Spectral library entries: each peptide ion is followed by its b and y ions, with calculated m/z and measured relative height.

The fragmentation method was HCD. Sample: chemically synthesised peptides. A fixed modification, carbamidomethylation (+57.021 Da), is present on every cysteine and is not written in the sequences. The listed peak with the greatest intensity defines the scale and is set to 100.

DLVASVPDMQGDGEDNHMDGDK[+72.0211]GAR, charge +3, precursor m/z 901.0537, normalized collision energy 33
1) 175.119=27 y1
2) 229.118=76 b2
3) 328.187=46 b3
4) 399.224=15 b4
5) 503.294=52 y4
6) 675.342=37 y6
7) 737.305=9 y13²⁺
8) 790.369=14 y7
9) 823.329=26 y15²⁺
10) 921.409=27 y8
11) 952.879=20 y17²⁺
12) 1058.468=20 y9
13) 1058.918=100 y19²⁺
14) 1172.511=24 y10
15) 1473.602=30 y13
16) 1645.651=13 y15

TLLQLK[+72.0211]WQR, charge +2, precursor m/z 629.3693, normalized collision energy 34
1) 175.119=77 y1
2) 215.139=100 b2
3) 303.178=19 y2
4) 328.223=9 b3
5) 489.257=46 y3
6) 689.373=66 y4
7) 802.457=96 y5
8) 930.516=75 y6
9) 1043.600=85 y7

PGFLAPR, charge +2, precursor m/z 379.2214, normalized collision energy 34
1) 155.081=35 b2
2) 175.119=70 y1
3) 272.172=14 y2
4) 302.150=11 b3
5) 343.209=19 y3
6) 415.234=1 b4
7) 456.293=32 y4
8) 603.361=29 y5
9) 660.383=100 y6

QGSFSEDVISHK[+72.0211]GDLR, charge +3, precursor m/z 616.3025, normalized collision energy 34
1) 175.119=39 y1
2) 186.087=7 b2
3) 273.119=6 b3
4) 288.203=100 y2
5) 399.217=11 y6²⁺
6) 403.230=1 y3
7) 442.733=16 y7²⁺
8) 460.251=18 y4
9) 499.275=11 y8²⁺
10) 548.809=9 y9²⁺
11) 606.323=10 y10²⁺
12) 660.367=27 y5
13) 670.844=14 y11²⁺
14) 714.360=29 y12²⁺
15) 787.894=6 y13²⁺
16) 797.426=26 y6
17) 831.410=4 y14²⁺
18) 859.921=5 y15²⁺
19) 884.458=63 y7
20) 997.543=27 y8
21) 1096.611=4 y9
22) 1211.638=7 y10
23) 1427.713=2 y12

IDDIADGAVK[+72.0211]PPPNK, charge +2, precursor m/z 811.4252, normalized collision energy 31
1) 147.113=15 y1
2) 229.118=19 b2
3) 261.156=2 y2
4) 344.145=58 b3
5) 358.208=10 y3
6) 455.261=28 y4
7) 457.229=2 b4
8) 552.314=100 y5
9) 583.314=3 y11²⁺
10) 584.298=1 b11²⁺
11) 738.372=2 b14²⁺
12) 752.430=25 y6
13) 771.352=14 b8
14) 851.499=5 y7
15) 922.536=8 y8
16) 979.557=4 y9
17) 1070.536=2 b10
18) 1094.584=9 y10
19) 1165.621=18 y11
20) 1278.705=2 y12
21) 1508.759=3 y14

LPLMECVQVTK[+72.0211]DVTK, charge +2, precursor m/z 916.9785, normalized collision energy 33
1) 147.113=29 y1
2) 211.144=100 b2
3) 248.160=23 y2
4) 324.228=35 b3
5) 347.229=25 y3
6) 455.269=15 b4
7) 462.256=16 y4
8) 584.311=14 b5
9) 662.372=25 y5
10) 689.848=9 y11²⁺
11) 763.420=45 y6
12) 862.488=23 y7
13) 990.547=34 y8
14) 1089.615=27 y9

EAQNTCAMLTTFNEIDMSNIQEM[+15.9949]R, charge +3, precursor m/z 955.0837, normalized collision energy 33
1) 175.119=70 y1
2) 322.154=14 y2
3) 579.255=42 y4
4) 806.383=22 y6
5) 893.415=55 y7
6) 1024.455=24 y8
7) 1139.482=100 y9
8) 1252.566=19 y10

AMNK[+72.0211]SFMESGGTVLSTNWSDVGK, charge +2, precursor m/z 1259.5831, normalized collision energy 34
1) 147.113=18 y1
2) 203.085=28 b2
3) 204.134=87 y2
4) 303.203=48 y3
5) 317.128=36 b3
6) 418.230=55 y4
7) 505.262=63 y5
8) 517.244=57 b4
9) 604.276=14 b5
10) 691.341=55 y6
11) 751.344=21 b6
12) 805.384=55 y7
13) 882.385=22 b7
14) 906.432=55 y8
15) 993.464=100 y9
16) 1098.459=17 b9
17) 1106.548=64 y10
18) 1205.616=25 y11
19) 1363.685=22 y13
20) 1420.707=50 y14
21) 1507.739=64 y15
22) 1636.781=32 y16